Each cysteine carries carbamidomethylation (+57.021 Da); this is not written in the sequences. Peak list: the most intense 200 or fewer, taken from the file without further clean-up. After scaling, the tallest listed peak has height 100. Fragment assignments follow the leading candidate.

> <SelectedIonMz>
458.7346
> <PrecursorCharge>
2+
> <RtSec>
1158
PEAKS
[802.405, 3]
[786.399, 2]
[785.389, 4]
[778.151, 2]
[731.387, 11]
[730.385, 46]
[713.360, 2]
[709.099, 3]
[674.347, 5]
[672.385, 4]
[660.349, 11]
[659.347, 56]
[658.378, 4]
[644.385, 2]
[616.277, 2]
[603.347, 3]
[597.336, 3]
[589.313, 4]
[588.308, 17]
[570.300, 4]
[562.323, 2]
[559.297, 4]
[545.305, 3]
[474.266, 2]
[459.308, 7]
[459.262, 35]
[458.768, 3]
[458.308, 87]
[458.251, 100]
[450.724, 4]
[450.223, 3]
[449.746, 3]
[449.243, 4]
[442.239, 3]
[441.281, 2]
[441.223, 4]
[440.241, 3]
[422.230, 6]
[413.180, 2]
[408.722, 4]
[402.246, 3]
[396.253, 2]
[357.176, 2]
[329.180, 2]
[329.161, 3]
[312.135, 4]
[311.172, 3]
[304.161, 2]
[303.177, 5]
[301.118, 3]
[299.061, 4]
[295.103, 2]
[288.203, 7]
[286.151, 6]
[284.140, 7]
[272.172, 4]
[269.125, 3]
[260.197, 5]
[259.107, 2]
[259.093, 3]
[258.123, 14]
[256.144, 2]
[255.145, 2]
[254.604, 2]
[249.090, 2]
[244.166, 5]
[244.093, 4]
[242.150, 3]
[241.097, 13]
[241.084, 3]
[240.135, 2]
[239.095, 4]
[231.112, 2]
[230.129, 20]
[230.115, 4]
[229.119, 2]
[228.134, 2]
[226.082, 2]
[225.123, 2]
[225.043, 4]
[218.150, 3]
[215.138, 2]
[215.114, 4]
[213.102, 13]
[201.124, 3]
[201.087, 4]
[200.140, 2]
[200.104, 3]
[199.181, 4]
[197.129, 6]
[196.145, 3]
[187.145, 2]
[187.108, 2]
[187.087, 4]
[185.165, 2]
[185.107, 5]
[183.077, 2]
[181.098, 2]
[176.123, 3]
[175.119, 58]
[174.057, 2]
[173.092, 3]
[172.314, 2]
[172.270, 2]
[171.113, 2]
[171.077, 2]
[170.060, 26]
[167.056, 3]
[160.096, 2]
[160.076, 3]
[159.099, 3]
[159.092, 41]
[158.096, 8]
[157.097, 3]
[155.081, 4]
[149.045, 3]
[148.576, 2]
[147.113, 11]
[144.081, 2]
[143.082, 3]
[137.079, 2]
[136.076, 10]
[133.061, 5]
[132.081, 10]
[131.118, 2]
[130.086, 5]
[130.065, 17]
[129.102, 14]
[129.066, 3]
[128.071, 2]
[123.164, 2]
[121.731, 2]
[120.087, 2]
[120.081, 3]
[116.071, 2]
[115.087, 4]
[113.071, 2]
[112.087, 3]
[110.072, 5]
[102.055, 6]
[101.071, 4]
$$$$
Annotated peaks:
y_1	175.119
y_2	303.177
y_3	402.246
y_5	588.308
y_6	659.347
y_7	730.385
b_2	258.123
b_3	329.161
y_2-NH3	286.151
y_4-NH3	442.239
y_5-H2O	570.300
y_7-NH3	713.360
a_2	230.129
precursor-NH3++	450.223
AA-CO internal	115.087
GV-CO internal	129.102
AA internal	143.082
GV internal	157.097
AE-CO internal	173.092
AE-H2O internal	183.077
VQ-CO internal	200.140
AE internal	201.087
VQ internal	228.134
AEGV internal	357.176
Q immonium	101.071
E immonium	102.055
R-NH3 immonium	112.087
W immonium	159.092
W immonium isotope	160.096
y_1 isotope	176.123
y_5 isotope	589.313
y_6 isotope	660.349
y_7 isotope	731.387
Leading candidate: WAAEGVQR (99%)
Molecular formula: C40H61N13O12
Error: -1.8 ppm
Intensity explained: 37%
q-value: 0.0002
Source protein: Broad-specificity linear acyl-CoA dehydrogenase FadE5 (fadE15, O53158)
Position in protein: 149-156

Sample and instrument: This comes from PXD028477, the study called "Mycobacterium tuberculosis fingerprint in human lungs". The study's record names Homo sapiens and Mycobacterium tuberculosis H37Rv. The sample: material: exhaled breath condensate; extract: total protein, trypsin digest. The digest was prepared with trypsin. Source instrument: Q Exactive HF-X.